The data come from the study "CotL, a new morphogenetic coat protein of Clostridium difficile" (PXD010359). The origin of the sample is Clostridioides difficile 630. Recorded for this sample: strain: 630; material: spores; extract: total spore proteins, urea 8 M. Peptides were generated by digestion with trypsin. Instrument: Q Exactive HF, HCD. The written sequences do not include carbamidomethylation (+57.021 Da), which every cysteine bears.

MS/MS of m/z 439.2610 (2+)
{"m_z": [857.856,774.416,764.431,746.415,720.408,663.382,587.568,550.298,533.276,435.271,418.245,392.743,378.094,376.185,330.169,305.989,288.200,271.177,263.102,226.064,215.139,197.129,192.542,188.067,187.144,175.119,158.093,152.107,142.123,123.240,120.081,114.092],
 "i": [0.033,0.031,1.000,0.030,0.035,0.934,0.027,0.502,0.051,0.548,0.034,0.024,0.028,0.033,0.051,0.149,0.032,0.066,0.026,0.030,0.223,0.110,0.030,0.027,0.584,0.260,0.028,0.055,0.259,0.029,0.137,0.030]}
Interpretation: ITLDFIR [confident]
PTMs: none; Monoisotopic mass: 876.5069 Da; Explained intensity: 86%; Bond coverage: 6 of 6; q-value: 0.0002; Organism: Clostridioides difficile; Order not shown by the fragments: none
Ions assigned: 175.119 = y1 +R; 288.200 = y2 +I; 435.271 = y3 +F; 550.298 = y4 +D; 663.382 = y5 +L; 764.431 = y6 +T; 215.139 = b2 +IT; 158.093 = y1-NH3; 271.177 = y2-NH3; 418.245 = y3-NH3; 533.276 = y4-NH3; 746.415 = y6-H2O; 197.129 = b2-H2O; 187.144 = a2; 263.102 = DF internal; 330.169 = TLD internal; 376.185 = LDF internal; 120.081 = immonium F